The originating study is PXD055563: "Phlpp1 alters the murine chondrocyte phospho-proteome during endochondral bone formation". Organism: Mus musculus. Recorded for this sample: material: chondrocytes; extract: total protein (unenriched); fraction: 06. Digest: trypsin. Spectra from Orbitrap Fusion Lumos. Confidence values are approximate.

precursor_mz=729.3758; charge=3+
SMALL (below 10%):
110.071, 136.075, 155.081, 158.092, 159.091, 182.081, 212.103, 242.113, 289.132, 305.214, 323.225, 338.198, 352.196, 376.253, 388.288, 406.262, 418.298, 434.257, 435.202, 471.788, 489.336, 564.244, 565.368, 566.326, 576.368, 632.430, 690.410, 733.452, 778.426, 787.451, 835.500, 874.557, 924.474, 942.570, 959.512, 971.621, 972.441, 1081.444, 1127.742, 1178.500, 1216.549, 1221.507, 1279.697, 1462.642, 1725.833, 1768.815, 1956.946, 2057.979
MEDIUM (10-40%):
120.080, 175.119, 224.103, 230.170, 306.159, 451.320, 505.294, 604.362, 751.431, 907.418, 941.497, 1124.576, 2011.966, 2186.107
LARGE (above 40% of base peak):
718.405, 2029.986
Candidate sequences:
- (tmtpro)-LFVGNLPPDITEEEMR with a sodium ion in place of a proton (+21.982 Da) (unlocalised) (90%)
Neutral mass: 2185.106 Da
Ion assignments: immonium F 120.080; y1-17 158.092; y1 175.119; y2-17 289.132; cleaved tag 305.214; y2 306.159; b1 418.298; y3 435.202; y4 564.244; b2 565.368; b5 835.500; y7 907.418; y10-17 1221.507; b9 1279.697; y15 1768.815; prec 2186.107